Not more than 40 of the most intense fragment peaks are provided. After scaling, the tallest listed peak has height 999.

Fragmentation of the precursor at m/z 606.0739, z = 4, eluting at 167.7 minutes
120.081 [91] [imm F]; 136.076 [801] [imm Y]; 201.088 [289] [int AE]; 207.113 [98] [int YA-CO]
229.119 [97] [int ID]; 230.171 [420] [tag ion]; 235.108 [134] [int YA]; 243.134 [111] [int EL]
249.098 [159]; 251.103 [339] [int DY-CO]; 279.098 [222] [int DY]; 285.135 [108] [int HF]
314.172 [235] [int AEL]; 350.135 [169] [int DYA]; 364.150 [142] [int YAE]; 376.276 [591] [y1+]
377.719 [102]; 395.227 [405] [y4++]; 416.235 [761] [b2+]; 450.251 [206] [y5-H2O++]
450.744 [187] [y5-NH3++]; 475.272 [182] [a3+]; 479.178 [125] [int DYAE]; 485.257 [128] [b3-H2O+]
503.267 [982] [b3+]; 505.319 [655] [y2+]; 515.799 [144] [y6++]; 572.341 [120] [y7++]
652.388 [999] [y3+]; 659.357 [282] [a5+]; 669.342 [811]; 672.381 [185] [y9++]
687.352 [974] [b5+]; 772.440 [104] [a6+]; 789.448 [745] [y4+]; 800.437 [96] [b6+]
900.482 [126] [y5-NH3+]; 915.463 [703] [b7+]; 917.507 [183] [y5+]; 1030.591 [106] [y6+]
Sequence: [TMT6plex]-ADSPSIDYAELLQHFEK[TMT6plex] - firm
PTMs: a TMT 6/10/11-plex tag on the N-terminus and a TMT 6/10/11-plex tag on K17
Formula: C104[13C]8H171N23[15N]2O34
Mass error: +1.5 ppm
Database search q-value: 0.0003
Source protein: Protein VAC14 homolog (VAC14, Q08AM6)
Taxon: Homo sapiens
Measured neutral mass: 2420.266 Da
Order taken from the database: A1-D2, P4-S5, A9-E10

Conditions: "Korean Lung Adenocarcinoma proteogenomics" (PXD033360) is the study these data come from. Source organism: Homo sapiens. Protein digestion was performed with trypsin. Fragmentation: HCD; instrument: Q Exactive.